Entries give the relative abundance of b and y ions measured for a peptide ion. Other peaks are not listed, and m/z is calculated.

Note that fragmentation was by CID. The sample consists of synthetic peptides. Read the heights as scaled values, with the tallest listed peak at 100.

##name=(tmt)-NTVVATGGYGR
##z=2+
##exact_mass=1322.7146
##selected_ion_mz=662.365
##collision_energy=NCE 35
232.140=3 = y2,
344.213=45 = b1,
390.704=2 = y8²⁺,
395.204=3 = y3,
445.261=55 = b2,
452.225=6 = y4,
509.247=25 = y5,
544.329=89 = b3,
610.294=31 = y6,
643.398=93 = b4,
681.331=68 = y7,
714.435=62 = b5,
780.400=100 = y8,
815.482=35 = b6,
872.504=15 = b7,
879.468=59 = y9,
929.525=45 = b8,
980.516=66 = y10,
1092.589=21 = b9,
1149.610=26 = b10

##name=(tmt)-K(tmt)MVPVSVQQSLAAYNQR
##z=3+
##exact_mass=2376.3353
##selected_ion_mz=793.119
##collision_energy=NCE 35
294.218=6 = b1²⁺,
303.178=2 = y2,
326.164=1 = y5²⁺,
359.738=12 = b2²⁺,
409.272=31 = b3²⁺,
417.220=13 = y3,
418.225=2 = y7²⁺,
457.799=4 = b4²⁺,
507.333=15 = b5²⁺,
525.770=3 = y9²⁺,
550.849=35 = b6²⁺,
580.284=29 = y4,
587.428=10 = b1,
589.799=2 = y10²⁺,
600.383=33 = b7²⁺,
639.333=5 = y11²⁺,
651.321=39 = y5,
664.412=77 = b8²⁺,
682.849=32 = y12²⁺,
718.469=11 = b2,
722.358=54 = y6,
728.442=70 = b9²⁺,
732.384=3 = y13²⁺,
771.958=100 = b10²⁺,
780.910=12 = y14²⁺,
817.537=26 = b3,
828.500=20 = b11²⁺,
830.444=3 = y15²⁺,
835.442=22 = y7,
864.018=45 = b12²⁺,
895.965=2 = y16²⁺,
899.537=28 = b13²⁺,
914.590=2 = b4,
922.474=40 = y8,
981.068=4 = b14²⁺,
1013.658=12 = b5,
1038.090=6 = b15²⁺,
1050.533=30 = y9,
1100.690=8 = b6,
1102.119=10 = b16²⁺,
1178.591=17 = y10,
1199.759=12 = b7,
1277.660=5 = y11,
1327.817=5 = b8,
1364.692=7 = y12,
1560.813=9 = y14

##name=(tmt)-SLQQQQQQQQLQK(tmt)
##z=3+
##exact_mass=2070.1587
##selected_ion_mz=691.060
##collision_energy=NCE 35
309.213=2 = y3²⁺,
317.202=2 = b1,
373.242=4 = y4²⁺,
376.276=72 = y1,
430.286=9 = b2,
437.271=11 = y5²⁺,
501.301=11 = y6²⁺,
504.334=100 = y2,
558.345=20 = b3,
565.330=15 = y7²⁺,
617.418=54 = y3,
629.359=15 = y8²⁺,
745.477=24 = y4,
757.418=4 = y10²⁺,
814.462=20 = b5,
821.447=9 = y11²⁺,
873.536=13 = y5,
877.989=4 = y12²⁺,
942.521=20 = b6,
1001.594=9 = y6,
1070.579=17 = b7,
1129.653=2 = y7,
1198.638=11 = b8,
1326.696=7 = b9

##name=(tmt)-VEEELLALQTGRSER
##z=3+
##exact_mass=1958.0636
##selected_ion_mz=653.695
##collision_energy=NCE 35
302.662=1 = y5²⁺,
329.239=4 = b1,
353.186=2 = y6²⁺,
391.194=5 = y3,
417.215=2 = y7²⁺,
458.281=13 = b2,
473.757=5 = y8²⁺,
509.275=2 = y9²⁺,
565.817=4 = y10²⁺,
587.324=18 = b3,
604.316=3 = y5,
622.359=19 = y11²⁺,
686.881=14 = y12²⁺,
705.364=3 = y6,
716.366=30 = b4,
751.402=8 = y13²⁺,
784.946=8 = b12²⁺,
815.923=17 = y14²⁺,
828.462=4 = b13²⁺,
829.450=40 = b5,
833.422=3 = y7,
892.983=100 = b14²⁺,
942.535=13 = b6,
946.506=1 = y8,
1013.572=17 = b7,
1017.544=2 = y9,
1126.656=3 = b8

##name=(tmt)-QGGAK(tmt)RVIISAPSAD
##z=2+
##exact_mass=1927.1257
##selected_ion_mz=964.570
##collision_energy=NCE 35
358.229=5 = b1,
389.167=14 = y4,
415.250=2 = b2,
460.204=3 = y5,
472.272=2 = b3,
514.790=1 = y10²⁺,
543.309=2 = b4,
547.236=1 = y6,
578.372=17 = b7²⁺,
634.914=28 = b8²⁺,
660.320=3 = y7,
691.456=54 = b9²⁺,
693.419=5 = y11²⁺,
728.938=4 = y12²⁺,
734.972=80 = b10²⁺,
757.449=14 = y13²⁺,
770.490=100 = b11²⁺,
773.404=2 = y8,
785.959=11 = y14²⁺,
819.017=15 = b12²⁺,
862.533=46 = b13²⁺,
872.472=5 = y9,
898.051=54 = b14²⁺,
900.567=45 = b5,
1028.573=7 = y10,
1056.668=4 = b6,
1155.736=5 = b7,
1268.820=10 = b8,
1381.904=11 = b9,
1385.831=3 = y11,
1456.869=1 = y12,
1468.936=5 = b10,
1513.890=2 = y13,
1539.974=19 = b11,
1570.911=12 = y14

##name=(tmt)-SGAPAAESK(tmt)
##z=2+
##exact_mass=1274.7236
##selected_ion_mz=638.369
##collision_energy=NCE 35
317.202=9 = b1,
374.224=23 = b2,
376.276=11 = y1,
416.242=6 = y6²⁺,
445.261=64 = b3,
451.761=2 = y7²⁺,
463.308=42 = y2,
542.314=3 = b4,
592.350=13 = y3,
613.351=13 = b5,
663.387=8 = y4,
684.388=8 = b6,
734.425=6 = y5,
813.430=35 = b7,
831.477=100 = y6,
900.462=9 = b8,
902.514=7 = y7,
959.536=20 = y8

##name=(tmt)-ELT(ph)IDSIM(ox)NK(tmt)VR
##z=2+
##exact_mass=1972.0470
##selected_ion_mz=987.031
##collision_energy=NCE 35
359.213=14 = b1,
472.297=12 = b2,
546.823=12 = y7²⁺,
604.337=3 = y8²⁺,
631.445=7 = y3,
653.311=10 = b3,
660.879=5 = y9²⁺,
745.488=12 = y4,
751.386=5 = y10²⁺,
766.395=10 = b4,
807.928=8 = y11²⁺,
850.441=14 = b10²⁺,
881.422=79 = b5,
892.524=72 = y5,
899.975=29 = b11²⁺,
968.454=100 = b6,
1005.608=4 = y6,
1081.538=5 = b7,
1092.640=90 = y7,
1207.667=24 = y8,
1228.573=2 = b8,
1320.751=39 = y9,
1342.616=3 = b9,
1501.765=7 = y10,
1614.849=4 = y11,
1798.943=8 = b11

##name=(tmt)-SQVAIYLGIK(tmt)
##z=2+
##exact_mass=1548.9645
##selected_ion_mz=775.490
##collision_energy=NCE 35
317.202=16 = b1,
376.276=90 = y1,
411.768=2 = y5²⁺,
445.261=47 = b2,
489.360=35 = y2,
503.829=3 = y7²⁺,
544.329=55 = b3,
546.381=93 = y3,
553.363=1 = y8²⁺,
615.366=100 = b4,
617.392=5 = y9²⁺,
659.465=61 = y4,
728.450=90 = b5,
822.529=95 = y5,
891.514=66 = b6,
935.613=49 = y6,
1004.598=52 = b7,
1006.650=80 = y7,
1061.619=46 = b8,
1105.718=25 = y8,
1174.703=32 = b9,
1233.777=11 = y9

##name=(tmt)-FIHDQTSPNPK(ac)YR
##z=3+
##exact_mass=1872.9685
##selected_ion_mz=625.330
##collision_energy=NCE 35
303.174=4 = y4²⁺,
314.194=9 = b3²⁺,
338.182=6 = y2,
360.195=3 = y5²⁺,
371.708=38 = b4²⁺,
377.239=11 = b1,
408.722=15 = y6²⁺,
435.737=46 = b5²⁺,
452.238=12 = y7²⁺,
486.261=29 = b6²⁺,
490.323=26 = b2,
502.762=7 = y8²⁺,
508.288=9 = y3,
529.777=29 = b7²⁺,
566.791=5 = y9²⁺,
578.303=9 = b8²⁺,
605.341=81 = y4,
635.325=7 = b9²⁺,
692.834=2 = y11²⁺,
719.383=10 = y5,
742.409=24 = b4,
768.904=9 = b11²⁺,
816.436=100 = y6,
850.436=15 = b12²⁺,
870.467=4 = b5,
903.468=35 = y7,
971.515=4 = b6,
1004.516=24 = y8,
1058.547=8 = b7,
1132.575=3 = y9,
1247.601=2 = y10

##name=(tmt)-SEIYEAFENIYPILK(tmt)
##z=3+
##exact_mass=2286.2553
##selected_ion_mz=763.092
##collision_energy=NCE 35
350.252=12 = y4²⁺,
376.276=11 = y1,
431.784=10 = y5²⁺,
488.326=1 = y6²⁺,
489.360=11 = y2,
559.329=2 = b3,
602.444=7 = y3,
699.497=100 = y4,
722.392=3 = b4,
851.435=5 = b5,
862.560=54 = y5,
864.974=4 = y12²⁺,
922.472=14 = b6,
975.644=2 = y6,
1069.540=8 = b7,
1089.687=1 = y7,
1198.583=3 = b8,
1312.626=4 = b9,
1425.710=7 = b10,
1588.773=5 = b11

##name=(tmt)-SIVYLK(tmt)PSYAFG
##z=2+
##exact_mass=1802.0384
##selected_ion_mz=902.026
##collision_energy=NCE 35
317.202=7 = b1,
430.286=14 = b2,
457.208=4 = y4,
499.779=3 = y7²⁺,
529.355=18 = b3,
544.240=4 = y5,
556.321=5 = y8²⁺,
581.884=41 = b6²⁺,
630.410=6 = b7²⁺,
641.293=17 = y6,
673.926=21 = b8²⁺,
687.387=8 = y10²⁺,
692.418=20 = b4,
743.929=7 = y11²⁺,
755.458=54 = b9²⁺,
790.976=31 = b10²⁺,
805.502=17 = b5,
864.510=100 = b11²⁺,
998.551=21 = y7,
1111.635=12 = y8,
1162.760=30 = b6,
1259.813=1 = b7,
1274.698=16 = y9,
1346.845=12 = b8,
1373.767=8 = y10,
1486.851=4 = y11

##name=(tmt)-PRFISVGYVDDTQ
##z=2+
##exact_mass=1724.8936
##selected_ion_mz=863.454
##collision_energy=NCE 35
465.292=2 = b6²⁺,
483.324=1 = b2,
493.803=2 = b7²⁺,
575.335=8 = b8²⁺,
577.246=2 = y5,
624.869=9 = b9²⁺,
630.393=1 = b3,
682.382=49 = b10²⁺,
740.310=100 = y6,
743.477=6 = b4,
790.420=25 = b12²⁺,
797.331=2 = y7,
830.509=4 = b5,
929.577=7 = b6,
983.432=2 = y9,
986.598=4 = b7,
1149.662=6 = b8,
1248.730=5 = b9,
1363.757=2 = b10,
1478.784=2 = b11,
1579.832=1 = b12

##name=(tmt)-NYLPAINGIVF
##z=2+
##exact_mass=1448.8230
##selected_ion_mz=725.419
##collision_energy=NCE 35
265.155=24 = y2,
507.276=18 = b2,
549.303=24 = y5,
620.361=100 = b3,
662.387=18 = y6,
733.424=47 = y7,
788.450=29 = b5,
830.477=65 = y8,
901.534=53 = b6,
943.561=12 = y9,
1015.577=12 = b7,
1072.599=24 = b8,
1185.683=53 = b9